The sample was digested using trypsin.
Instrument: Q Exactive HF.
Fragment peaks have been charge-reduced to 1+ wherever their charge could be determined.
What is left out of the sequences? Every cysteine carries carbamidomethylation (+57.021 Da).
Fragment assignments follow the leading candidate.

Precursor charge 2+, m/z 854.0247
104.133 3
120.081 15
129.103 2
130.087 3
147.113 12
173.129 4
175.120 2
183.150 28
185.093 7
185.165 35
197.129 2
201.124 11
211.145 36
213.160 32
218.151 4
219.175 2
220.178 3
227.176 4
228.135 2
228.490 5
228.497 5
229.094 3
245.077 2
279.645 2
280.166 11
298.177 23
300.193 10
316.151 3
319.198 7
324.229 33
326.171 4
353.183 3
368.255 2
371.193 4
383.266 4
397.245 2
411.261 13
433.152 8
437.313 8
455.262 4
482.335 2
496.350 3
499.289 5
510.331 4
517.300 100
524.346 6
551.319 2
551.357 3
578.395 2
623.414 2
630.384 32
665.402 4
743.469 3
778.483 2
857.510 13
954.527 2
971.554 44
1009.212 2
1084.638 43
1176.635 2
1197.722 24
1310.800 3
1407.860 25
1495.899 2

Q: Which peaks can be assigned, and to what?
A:
y1-H2O	129.103
y1-NH3	130.087
y1	147.113
int. PI-CO	183.150
int. SP	185.093
a2	185.165
y2-NH3	201.124
int. PI	211.145
b2	213.160
y2	218.151
int. IL	227.176
int. LN	228.135
int. NN	229.094
int. LSP-H2O	280.166
int. LSP	298.177
b3	300.193
y3	319.198
int. PIL	324.229
int. PTTA	371.193
b4	397.245
int. LSPI	411.261
int. PILL	437.313
int. LLNN	455.262
a5	482.335
y5-H2O	499.289
b5	510.331
y5	517.300
int. PILLN	551.357
b6	623.414
y6	630.384
int. PILLNN	665.402
y7	743.469
y8	857.510
y9-NH3	954.527
y9	971.554
y10	1084.638
y11	1197.722
y12	1310.800
y13	1407.860

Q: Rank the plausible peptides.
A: VLSPILLNNILPTTAK (prob. 99%)

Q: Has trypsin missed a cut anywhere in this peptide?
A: No missed cleavages.

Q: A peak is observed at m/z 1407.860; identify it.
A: The ion y13 gives the peak at m/z 1407.860; it corresponds to the last 13 residues (PILLNNILPTTAK), charge 1+.

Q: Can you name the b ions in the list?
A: b2, b3, b4, b5 and b6.